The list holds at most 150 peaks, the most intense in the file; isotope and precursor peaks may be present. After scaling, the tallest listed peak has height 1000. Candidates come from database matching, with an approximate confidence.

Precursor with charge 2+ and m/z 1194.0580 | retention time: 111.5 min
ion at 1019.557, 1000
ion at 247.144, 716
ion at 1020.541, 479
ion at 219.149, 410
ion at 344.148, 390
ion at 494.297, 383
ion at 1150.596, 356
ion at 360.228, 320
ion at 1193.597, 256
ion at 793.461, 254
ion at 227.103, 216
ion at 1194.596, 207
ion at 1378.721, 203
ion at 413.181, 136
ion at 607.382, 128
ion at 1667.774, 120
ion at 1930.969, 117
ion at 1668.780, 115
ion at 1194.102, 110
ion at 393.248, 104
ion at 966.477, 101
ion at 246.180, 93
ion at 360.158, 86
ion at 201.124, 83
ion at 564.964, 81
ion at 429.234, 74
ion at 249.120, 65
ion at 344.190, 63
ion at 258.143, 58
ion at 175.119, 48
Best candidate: VFIMDNC[Carbamidomethyl]EDLMPEWLTFVK - secure, 99%
Modified residues: carbamidomethylation on C7; Monoisotopic mass: 2386.1047 Da; Precursor error: -1.4 ppm; Cleavages seen: 10 of 18; Precursor neutral mass: 2386.101 Da; Order taken from the database: V1-F2, M4-N6, C7-L10, P12-E13, V18-K19
Annotation: 219.149 a2 | 227.103 internal PE | 246.180 y2 | 247.144 b2 | 360.158 internal IMD | 360.228 b3 | 393.248 y3 | 413.181 internal PEW | 494.297 y4 | 607.382 y5 | 793.461 y6 | 1019.557 y8 | 1150.596 y9 | 1667.774 y13 | 1668.780 y13+i

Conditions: In terms of species, the sample is from Phaeocystis antarctica. The study examines how the Antarctic haptophyte Phaeocystis antarctica responds to a matrix of iron and vitamin B12 conditions, testing whether it requires B12. Cultures were analysed by label-free shotgun proteomics with proteogenomics, which detected a B12-independent methionine synthase fusion protein (MetE-fusion). The proteins were cleaved with trypsin. Mass spectrometer used: Q Exactive.